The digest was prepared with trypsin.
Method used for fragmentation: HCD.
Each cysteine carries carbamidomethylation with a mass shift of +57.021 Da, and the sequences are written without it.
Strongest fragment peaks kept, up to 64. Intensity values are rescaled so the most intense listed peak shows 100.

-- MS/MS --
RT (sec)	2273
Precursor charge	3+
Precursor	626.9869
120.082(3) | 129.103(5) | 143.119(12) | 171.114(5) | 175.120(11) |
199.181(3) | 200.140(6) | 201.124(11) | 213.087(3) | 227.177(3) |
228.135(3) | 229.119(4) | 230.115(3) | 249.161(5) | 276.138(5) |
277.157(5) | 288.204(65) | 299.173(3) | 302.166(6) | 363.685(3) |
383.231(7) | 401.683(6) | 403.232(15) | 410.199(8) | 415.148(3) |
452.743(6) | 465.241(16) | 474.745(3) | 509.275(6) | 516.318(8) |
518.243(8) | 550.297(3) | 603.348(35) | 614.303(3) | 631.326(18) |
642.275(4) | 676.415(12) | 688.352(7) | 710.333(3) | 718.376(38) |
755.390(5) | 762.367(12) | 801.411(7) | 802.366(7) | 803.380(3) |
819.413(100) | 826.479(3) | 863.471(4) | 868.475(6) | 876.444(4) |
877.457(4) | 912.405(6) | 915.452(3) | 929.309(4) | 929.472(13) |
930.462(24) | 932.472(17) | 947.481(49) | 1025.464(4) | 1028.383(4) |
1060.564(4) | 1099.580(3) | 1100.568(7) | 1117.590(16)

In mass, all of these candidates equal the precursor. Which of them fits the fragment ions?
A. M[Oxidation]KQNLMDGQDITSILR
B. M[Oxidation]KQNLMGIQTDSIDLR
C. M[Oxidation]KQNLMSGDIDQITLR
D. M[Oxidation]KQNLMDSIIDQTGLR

Which one? B, M[Oxidation]KQNLMGIQTDSIDLR.

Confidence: almost certain
Identified fragments:
175.120  y1
288.204  y2
403.232  y3
516.318  y4
603.348  y5
718.376  y6
947.481  y8
1060.564  y9
1117.590  y10
276.138  b2
518.243  b4
631.326  b5
762.367  b6
410.199  b7^2
932.472  b8
801.411  y7-H2O
929.472  y8-H2O
930.462  y8-NH3
465.241  y8-H2O^2
1099.580  y10-H2O
1100.568  y10-NH3
550.297  y10-H2O^2
614.303  b5-NH3
755.390  b7-CH4SO
802.366  b7-NH3
401.683  b7-NH3^2
868.475  b8-CH4SO
915.452  b8-NH3
143.119  int. GI-CO
171.114  int. GI
200.140  int. NL-CO
201.124  int. SI
228.135  int. NL
229.119  int. ID
230.115  int. QT
299.173  int. GIQ